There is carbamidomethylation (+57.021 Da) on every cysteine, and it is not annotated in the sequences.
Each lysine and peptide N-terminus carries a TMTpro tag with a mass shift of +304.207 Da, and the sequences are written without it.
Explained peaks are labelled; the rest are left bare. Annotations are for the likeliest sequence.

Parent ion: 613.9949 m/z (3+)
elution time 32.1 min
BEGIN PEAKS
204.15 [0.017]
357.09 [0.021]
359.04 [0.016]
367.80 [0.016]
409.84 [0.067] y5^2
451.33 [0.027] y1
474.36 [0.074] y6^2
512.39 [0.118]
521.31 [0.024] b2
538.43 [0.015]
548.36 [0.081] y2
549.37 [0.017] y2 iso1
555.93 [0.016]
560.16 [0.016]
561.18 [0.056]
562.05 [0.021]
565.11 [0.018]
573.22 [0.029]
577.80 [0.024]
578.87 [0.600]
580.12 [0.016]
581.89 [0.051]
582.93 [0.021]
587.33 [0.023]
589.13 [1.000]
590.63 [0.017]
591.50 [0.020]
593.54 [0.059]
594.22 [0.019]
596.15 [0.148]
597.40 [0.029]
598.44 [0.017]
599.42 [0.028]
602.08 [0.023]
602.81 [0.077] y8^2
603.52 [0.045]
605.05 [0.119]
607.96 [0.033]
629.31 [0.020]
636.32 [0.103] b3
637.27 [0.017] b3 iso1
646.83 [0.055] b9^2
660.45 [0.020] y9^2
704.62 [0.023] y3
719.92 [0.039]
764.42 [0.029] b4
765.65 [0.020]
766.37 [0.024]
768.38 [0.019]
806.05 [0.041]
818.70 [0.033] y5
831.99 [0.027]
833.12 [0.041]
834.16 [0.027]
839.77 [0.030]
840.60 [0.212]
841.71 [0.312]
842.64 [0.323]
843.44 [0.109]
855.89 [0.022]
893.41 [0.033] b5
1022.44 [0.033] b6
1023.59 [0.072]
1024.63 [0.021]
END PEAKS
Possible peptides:
- SEDQEEGGRPK [90%]
Modified residues: only the fixed ones; Formula: C64[13C]14H128N18[15N]4O28; Precursor error: +0.5 ppm; Explained intensity: 15%; Backbone bonds with an ion: 8 of 10; From protein: E3 ubiquitin-protein ligase ZNF598 (ZNF598, Q86UK7); Taxon: Homo sapiens; Neutral mass: 1838.963 Da; Order not fixed by the main ion series: S1-E2

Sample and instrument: Organism: Homo sapiens. Experimental condition: strain: HEK293; material: streptavidin pulldown of cell lysate; extract: biotinylated proteins (BASU proximity labelling, streptavidin enrichment); mixed conditions: ZIKV sfRNA-BoxB or control RNA motif, Zika virus or mock infection. Digestion enzyme: trypsin. Instrument and fragmentation method: Q Exactive HF, CID. The fragment scans are low resolution (about ±0.5 m/z).